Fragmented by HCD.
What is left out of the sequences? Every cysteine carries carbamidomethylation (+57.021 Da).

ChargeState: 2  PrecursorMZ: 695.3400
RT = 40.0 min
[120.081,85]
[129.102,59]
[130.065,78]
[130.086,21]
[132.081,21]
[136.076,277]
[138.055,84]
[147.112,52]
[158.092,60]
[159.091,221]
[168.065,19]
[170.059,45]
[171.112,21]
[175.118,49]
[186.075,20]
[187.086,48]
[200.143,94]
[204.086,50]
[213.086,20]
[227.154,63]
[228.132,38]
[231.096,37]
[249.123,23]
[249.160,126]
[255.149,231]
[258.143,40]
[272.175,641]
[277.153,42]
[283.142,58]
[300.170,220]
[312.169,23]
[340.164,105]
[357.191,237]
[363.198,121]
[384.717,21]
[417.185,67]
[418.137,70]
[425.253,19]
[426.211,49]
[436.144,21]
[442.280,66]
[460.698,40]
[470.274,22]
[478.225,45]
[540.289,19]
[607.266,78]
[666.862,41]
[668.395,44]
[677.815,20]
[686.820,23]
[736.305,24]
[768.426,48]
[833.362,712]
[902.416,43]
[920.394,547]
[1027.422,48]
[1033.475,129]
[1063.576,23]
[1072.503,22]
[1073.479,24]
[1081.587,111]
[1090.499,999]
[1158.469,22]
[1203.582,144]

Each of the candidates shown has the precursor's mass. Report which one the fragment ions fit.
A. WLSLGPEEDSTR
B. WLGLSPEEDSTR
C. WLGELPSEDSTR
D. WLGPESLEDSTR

Answer: B, WLGLSPEEDSTR. Series b and y, matched ions: 10 for A, 15 for B, 9 for C and 9 for D.

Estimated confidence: fairly high
Marked peaks: 175.118 -> y1; 363.198 -> y3; 478.225 -> y4; 607.266 -> y5; 736.305 -> y6; 833.362 -> y7; 417.185 -> y7^2; 920.394 -> y8; 460.698 -> y8^2; 1033.475 -> y9; 1090.499 -> y10; 1203.582 -> y11; 300.170 -> b2; 357.191 -> b3; 470.274 -> b4; 158.092 -> y1-NH3; 1073.479 -> y10-NH3; 272.175 -> a2; 442.280 -> a4; 686.820 -> p-NH3^2; 171.112 -> LG internal; 258.143 -> GLS internal; 159.091 -> Imm-W